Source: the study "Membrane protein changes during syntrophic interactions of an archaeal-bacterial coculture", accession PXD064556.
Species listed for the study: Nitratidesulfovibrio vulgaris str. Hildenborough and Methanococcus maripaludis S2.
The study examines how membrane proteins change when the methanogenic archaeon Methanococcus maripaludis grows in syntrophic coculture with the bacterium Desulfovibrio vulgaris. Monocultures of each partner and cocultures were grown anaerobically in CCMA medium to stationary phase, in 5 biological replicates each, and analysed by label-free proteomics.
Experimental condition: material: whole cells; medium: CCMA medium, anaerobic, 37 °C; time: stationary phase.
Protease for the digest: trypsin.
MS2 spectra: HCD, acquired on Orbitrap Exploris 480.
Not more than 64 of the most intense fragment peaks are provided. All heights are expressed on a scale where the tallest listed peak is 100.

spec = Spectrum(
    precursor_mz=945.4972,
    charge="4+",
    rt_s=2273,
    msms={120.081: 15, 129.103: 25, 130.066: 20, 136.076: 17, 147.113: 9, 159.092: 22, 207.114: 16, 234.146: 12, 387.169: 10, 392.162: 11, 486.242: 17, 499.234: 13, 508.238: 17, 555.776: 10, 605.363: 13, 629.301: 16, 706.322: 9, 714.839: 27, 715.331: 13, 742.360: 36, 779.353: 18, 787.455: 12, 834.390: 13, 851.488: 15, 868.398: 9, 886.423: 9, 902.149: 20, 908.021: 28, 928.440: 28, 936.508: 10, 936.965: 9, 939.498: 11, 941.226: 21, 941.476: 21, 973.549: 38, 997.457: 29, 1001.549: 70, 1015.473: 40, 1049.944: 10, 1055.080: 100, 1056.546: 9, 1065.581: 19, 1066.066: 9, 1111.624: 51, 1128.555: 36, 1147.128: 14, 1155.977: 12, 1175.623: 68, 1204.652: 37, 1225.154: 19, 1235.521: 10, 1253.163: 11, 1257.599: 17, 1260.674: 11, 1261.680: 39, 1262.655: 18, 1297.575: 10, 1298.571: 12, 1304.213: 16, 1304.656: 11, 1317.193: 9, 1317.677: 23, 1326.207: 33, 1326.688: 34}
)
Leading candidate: RPMDIEWSIENGEIYMLQARPITTLTDKKDSK
Confidence: good, 90%
Other candidates: -
Modified residues: none | Molecular formula: C165H268N44O53S2 | Calculated monoisotopic mass: 3777.9070 Da | Mass error: +13.9 ppm | From protein: Phosphoenolpyruvate synthase (ppsA, Q6LY97) | Taxon: Methanococcus maripaludis | Residues the ladder does not order: R1-E6, A19-D27, K28-D30
Identified fragments:
1055.080: y18++
1111.624: y19++
1015.473: b8
1261.680: y22++
973.549: y17++
1204.652: y21++
1128.555: b9
742.360: b6
1326.207: y23++
997.457: b8-H2O
908.021: y16++
928.440: b7
714.839: b12++
129.103: y1-H2O
1317.677: y23-NH3++
159.092: imm. W
941.226: precursor-NH3++++
941.476: precursor-NH3++++ isotope
779.353: b13++
136.076: imm. Y
1257.599: b10
508.238: b8++
629.301: b10++
851.488: y15++
499.234: b8-H2O++
605.363: y5
787.455: y14++
234.146: y2
1253.163: y22-NH3++
555.776: b9-H2O++
1317.193: y23-H2O++
706.322: b12-NH3++
147.113: y1